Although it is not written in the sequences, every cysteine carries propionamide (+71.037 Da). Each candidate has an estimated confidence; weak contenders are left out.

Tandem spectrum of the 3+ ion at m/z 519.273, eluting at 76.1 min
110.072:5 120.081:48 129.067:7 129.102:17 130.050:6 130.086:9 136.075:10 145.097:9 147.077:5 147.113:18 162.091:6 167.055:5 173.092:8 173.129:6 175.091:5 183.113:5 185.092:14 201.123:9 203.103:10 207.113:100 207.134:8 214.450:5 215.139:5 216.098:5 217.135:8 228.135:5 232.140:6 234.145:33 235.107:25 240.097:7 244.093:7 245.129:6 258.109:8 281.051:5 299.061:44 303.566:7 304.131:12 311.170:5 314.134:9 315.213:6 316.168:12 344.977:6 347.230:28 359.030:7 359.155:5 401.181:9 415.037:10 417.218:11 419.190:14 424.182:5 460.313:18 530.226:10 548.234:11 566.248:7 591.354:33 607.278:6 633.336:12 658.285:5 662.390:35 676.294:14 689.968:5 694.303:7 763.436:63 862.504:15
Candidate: SFTTEQVTAMLLSK
Match confidence: 0.99
Other possibilities: none in contention
Elemental formula: C68H114N16O23S
Calculated mass: 1554.7963 Da
Intensity explained: 73%
Bonds covered: 10 of 13
Protein: Heat shock 70 kDa protein 4 (HSPA4, E1BBY7)
Position in protein: 111-124
Residues whose order the peaks leave open: S1-F2, T3-E5
What each peak is: 120.081: immonium F | 129.102: y1-H2O | 130.086: y1-NH3 | 145.097: internal TA-CO | 147.113: y1 | 173.092: internal TA | 173.129: internal VT-CO | 183.113: internal VT-H2O | 185.092: internal TT-H2O | 201.123: internal VT | 203.103: internal TT | 207.113: a2 | 217.135: internal ML-CO | 228.135: internal QV | 234.145: y2 | 235.107: b2 | 240.097: internal EQ-H2O | 245.129: internal ML | 258.109: internal EQ | 304.131: internal TAM | 316.168: internal AML | 347.230: y3 | 359.155: internal TEQ | 417.218: internal TAML | 419.190: b4-H2O | 460.313: y4 | 548.234: b5-H2O | 566.248: b5 | 591.354: y5 | 662.390: y6 | 676.294: b6-H2O | 694.303: b6 | 763.436: y7 | 862.504: y8

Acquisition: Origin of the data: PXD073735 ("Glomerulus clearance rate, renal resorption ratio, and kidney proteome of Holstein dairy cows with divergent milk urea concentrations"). Species: Bos taurus. The sample: strain: German Holstein; material: kidney cortex and medulla; medium: total mixed ration, 15% crude protein. The proteins had been digested by trypsin. Source instrument: Q Exactive HF.